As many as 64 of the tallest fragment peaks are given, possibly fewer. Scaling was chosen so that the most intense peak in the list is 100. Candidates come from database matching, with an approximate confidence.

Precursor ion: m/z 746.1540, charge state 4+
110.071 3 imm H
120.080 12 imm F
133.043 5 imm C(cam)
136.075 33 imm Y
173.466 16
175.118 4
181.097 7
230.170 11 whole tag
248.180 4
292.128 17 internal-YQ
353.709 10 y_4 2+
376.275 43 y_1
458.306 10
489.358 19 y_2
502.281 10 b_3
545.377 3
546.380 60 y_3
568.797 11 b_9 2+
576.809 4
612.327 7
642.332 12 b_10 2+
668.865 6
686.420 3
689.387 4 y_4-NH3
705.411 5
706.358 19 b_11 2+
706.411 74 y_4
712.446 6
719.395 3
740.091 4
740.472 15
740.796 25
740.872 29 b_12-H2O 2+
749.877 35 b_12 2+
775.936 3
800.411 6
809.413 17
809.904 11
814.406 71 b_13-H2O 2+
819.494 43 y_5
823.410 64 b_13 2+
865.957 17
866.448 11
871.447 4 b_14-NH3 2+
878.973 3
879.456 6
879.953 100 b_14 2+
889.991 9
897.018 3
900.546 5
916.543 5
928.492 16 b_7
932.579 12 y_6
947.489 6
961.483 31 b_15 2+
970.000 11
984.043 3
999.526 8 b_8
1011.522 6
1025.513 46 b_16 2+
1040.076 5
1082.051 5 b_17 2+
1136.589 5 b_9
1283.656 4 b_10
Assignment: [+229.1629]-SGQPLTDAHFQSFIYQILC[+57.0215]GLK[+229.1629], confident, 99%
Elemental formula: C131[13C]8H215N31[15N]2O37S; Precursor error: -0.6 ppm; Backbone bonds with an ion: 16 of 21; Taxon: Chaetomium thermophilum; Order not fixed by the main ion series: S1-Q3, P4-D7

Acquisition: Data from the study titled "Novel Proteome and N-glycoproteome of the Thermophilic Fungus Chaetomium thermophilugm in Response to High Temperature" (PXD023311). Organism(s): Thermochaetoides thermophila. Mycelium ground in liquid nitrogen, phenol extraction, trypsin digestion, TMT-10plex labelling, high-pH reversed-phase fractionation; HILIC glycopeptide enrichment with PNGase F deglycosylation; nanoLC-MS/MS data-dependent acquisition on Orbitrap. Sample conditions: strain: CGMCC 3.17990; material: mycelium; medium: CCM medium; time: 3 days growth; temperature: 30, 50 and 55 °C mixed in one TMT set; fraction: 17. Proteolysis was carried out with trypsin. The spectra come from Q Exactive Plus, and fragmentation was by HCD.